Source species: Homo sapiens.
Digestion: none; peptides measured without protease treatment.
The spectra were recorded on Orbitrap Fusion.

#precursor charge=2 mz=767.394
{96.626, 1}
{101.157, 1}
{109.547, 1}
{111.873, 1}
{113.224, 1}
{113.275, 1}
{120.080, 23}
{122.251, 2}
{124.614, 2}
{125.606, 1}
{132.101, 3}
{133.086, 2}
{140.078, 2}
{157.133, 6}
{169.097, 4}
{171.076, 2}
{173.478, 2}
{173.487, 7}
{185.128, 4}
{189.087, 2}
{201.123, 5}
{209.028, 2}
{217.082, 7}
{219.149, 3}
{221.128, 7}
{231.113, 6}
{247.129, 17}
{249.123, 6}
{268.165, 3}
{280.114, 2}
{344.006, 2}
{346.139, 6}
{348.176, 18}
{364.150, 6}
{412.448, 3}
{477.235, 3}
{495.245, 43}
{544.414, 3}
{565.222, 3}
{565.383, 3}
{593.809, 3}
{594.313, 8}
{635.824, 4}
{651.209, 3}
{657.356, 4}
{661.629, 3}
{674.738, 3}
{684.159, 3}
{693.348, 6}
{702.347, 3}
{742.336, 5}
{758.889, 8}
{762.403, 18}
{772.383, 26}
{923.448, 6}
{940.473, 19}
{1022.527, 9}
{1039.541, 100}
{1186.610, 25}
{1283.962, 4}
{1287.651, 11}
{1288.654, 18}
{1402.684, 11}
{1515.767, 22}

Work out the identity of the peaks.
132.101 y1 +L, 247.129 y2 +D, 348.176 y3 +T, 495.245 y4 +F, 594.313 y5 +V, 762.403 y7 +PA, 185.128 b2 +AL, 657.356 b7, 772.383 b8 +D, 940.473 b10 +PA, 1039.541 b11 +V, 1186.610 b12 +F, 1287.651 b13 +T, 1402.684 b14 +D, 477.235 y4-H2O, 923.448 b10-NH3, 157.133 a2, 169.097 int. PA, 171.076 int. ST-H2O, 189.087 int. ST, 217.082 int. TD, 221.128 int. FT-CO, 231.113 int. FT-H2O, 249.123 int. FT, 268.165 int. PAV, 346.139 int. FTD-H2O, 364.150 int. FTD, 120.080 Imm-F

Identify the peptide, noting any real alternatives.
ALLGNSTDPAVFTDL (almost certain, 99%)

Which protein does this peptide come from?
Transcription factor p65 (RELA, Q04206), residues 452 to 466.